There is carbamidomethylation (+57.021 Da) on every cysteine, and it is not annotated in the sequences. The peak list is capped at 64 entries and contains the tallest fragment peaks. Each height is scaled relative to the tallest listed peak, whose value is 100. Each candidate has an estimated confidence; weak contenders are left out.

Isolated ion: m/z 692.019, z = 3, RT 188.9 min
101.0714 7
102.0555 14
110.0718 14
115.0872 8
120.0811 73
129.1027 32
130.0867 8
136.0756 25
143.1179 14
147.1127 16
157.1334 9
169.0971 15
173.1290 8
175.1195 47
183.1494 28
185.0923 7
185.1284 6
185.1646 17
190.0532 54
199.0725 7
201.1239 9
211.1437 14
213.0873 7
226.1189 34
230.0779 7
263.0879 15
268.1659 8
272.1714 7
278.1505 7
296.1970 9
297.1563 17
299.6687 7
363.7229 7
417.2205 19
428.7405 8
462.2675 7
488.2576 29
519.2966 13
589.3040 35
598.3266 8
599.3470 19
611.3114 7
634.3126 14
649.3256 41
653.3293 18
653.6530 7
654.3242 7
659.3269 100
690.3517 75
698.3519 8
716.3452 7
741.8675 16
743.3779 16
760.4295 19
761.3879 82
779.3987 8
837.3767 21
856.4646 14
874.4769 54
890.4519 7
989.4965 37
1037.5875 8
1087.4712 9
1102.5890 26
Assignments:
immonium Q: 101.0714
y1: 175.1195
a2: 185.1646
int. GDG: 230.0779
b3-H3PO4: 296.1970
int. PQA: 297.1563
y3: 417.2205
y8-H2O^2+: 428.7405
y4: 488.2576
y5: 589.3040
y6: 690.3517
b6: 716.3452
y7-H2O: 743.3779
b8-H3PO4: 760.4295
y7: 761.3879
y8-H2O: 856.4646
y8: 874.4769
b11-H3PO4: 989.4965
b11: 1087.4712
b12-H3PO4: 1102.5890
Rank 1: VLT(ph)PPQAAGDGILATTANQR
Certainty: 0.99
PTMs: phosphorylation on T3; Formula: C85H145N26O32P; Monoisotopic mass: 2073.0256 Da; Explained intensity: 41%; Source protein: PHD finger protein 12 (PHF12, Q96QT6); Taxon: Homo sapiens; Measured neutral mass: 2073.035 Da

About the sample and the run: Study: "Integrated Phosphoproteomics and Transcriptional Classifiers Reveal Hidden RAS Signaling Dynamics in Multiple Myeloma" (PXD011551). The origin of the sample is Homo sapiens. Cells lysed in guanidine HCl, trypsin digested, desalted on C18, phosphopeptides enriched by Fe3+-IMAC; nanoLC 3.5 h gradient on C18, Q Exactive Plus, data-dependent HCD, label-free. Enzyme: trypsin. Instrument: Q Exactive Plus (fragmentation by HCD).